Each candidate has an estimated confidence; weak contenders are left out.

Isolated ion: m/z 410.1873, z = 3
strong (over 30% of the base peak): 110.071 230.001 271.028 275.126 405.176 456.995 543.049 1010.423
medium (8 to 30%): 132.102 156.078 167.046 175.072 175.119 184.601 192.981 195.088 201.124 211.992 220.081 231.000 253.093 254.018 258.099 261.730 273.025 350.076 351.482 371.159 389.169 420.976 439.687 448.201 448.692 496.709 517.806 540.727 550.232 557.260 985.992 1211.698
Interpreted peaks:
mz,ion
132.102,y1+ +L
275.126,b2+ +HH
389.169,b3+ +N
195.088,b3++
557.260,b5+ +PA
405.176,b7++ +HD
448.692,b8++ +S
1010.423,b9+ +N
201.124,y2-H2O+
371.159,b3-H2O+
439.687,b8-H2O++
496.709,b9-H2O++
110.071,imm H
Putative peptide: HHNPAHDSNSL, probability 99%
PTMs: none
Elemental formula: C50H73N19O18
Calculated monoisotopic mass: 1227.5381 Da
Intensity explained: 34%
Bonds covered: 7 of 10
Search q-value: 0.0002
Protein: Pro-neuregulin-1, membrane-bound isoform (NRG1, Q02297)
Organism: Homo sapiens

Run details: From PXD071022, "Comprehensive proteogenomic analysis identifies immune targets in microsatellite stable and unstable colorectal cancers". The sample was taken from Homo sapiens. The sample: material: primary tumor tissue (colon); clinical group: colorectal adenocarcinoma; extract: HLA class I peptides (W6/32 immunoprecipitation). Take into account that no protease digestion was applied to these peptides. Instrument | Orbitrap Ascend.